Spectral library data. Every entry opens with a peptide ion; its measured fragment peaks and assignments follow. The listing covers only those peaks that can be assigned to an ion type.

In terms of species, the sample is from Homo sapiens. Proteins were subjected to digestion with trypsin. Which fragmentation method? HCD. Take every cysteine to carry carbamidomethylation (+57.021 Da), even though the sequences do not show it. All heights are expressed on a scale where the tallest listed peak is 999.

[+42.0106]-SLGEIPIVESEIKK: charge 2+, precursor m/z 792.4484
129.102 34 y1-H2O
147.112 32 y1
187.071 41 internal GE
215.139 163 a2
225.123 101 b2-H2O
243.134 103 b2
282.144 53 b3-H2O
300.155 142 b3
401.204 46 a4
411.189 72 b4-H2O
429.197 388 b4
439.253 26 internal PIVE
514.283 29 a5
521.810 125 y9^2
542.281 67 b5
604.372 27 y5
655.327 48 internal PIVESE
832.481 40 y7
945.562 31 y8
1042.614 999 y9
1155.700 102 y10
1341.759 197 y12
Conf.: near certain

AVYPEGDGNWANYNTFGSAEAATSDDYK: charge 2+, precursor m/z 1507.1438
136.075 843 imm. Y
171.112 199 b2
227.101 265 internal PE
284.123 167 internal PEG
310.175 727 y2
399.150 579 internal PEGD
425.203 292 y3
540.228 213 y4
570.213 288 internal PEGDGN
627.260 636 y5
728.306 999 y6
799.343 812 y7
870.380 795 y8
999.422 457 y9
1070.461 345 y10
1089.456 242 b10
1157.496 271 y11
1160.494 246 b11
1214.512 911 y12
1332.050 365 y25-NH3^2
1340.560 780 y25^2
1361.583 469 y13
1413.572 213 y26-NH3^2
1422.070 327 y26^2
1422.571 745 y26^2 isotope
1462.636 447 y14
1576.670 587 y15
1739.729 350 y16
1853.785 481 y17
1924.820 382 y18
1925.822 557 y18 isotope
2110.883 174 y19
2111.902 270 y19 isotope
Conf.: near certain

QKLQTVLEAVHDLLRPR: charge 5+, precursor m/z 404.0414
110.072 276 imm. H
120.081 404 b2-H2O^2
175.119 191 y1
240.134 138 b2-NH3
272.170 148 y2
302.848 226 y7^3
327.725 206 y5^2
385.238 266 y6^2
440.257 169 y11^3
445.255 152 y7-NH3^2
453.767 667 y7^2
503.302 306 y8^2
538.818 999 y9^2
594.332 230 y10-H2O^2
603.341 877 y10^2
659.882 540 y11^2
Conf.: near certain

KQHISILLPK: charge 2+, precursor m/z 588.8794
110.072 39 imm. H
129.103 297 y1-H2O
147.114 104 y1
223.157 33 internal HI-CO
226.156 186 y2-H2O
239.152 95 b2-H2O
240.135 100 b2-NH3
244.167 999 y2
251.152 69 internal HI
257.162 74 b2
314.209 48 internal ISI
357.252 83 y3
376.211 35 b3-H2O
394.222 57 b3
410.757 59 b7^2
427.294 46 internal ISIL
460.803 135 y8^2
467.300 33 b8^2
470.337 36 y4
507.307 72 b4
515.827 86 b9^2
516.324 114 y9-NH3^2
580.369 47 precursor-NH3^2
670.453 145 y6
707.424 83 b6
783.538 103 y7
792.514 33 a7
802.496 41 b7-H2O
820.508 203 b7
905.597 57 a8
915.584 58 b8-H2O
920.598 225 y8
933.593 318 b8
1048.657 41 y9
Conf.: near certain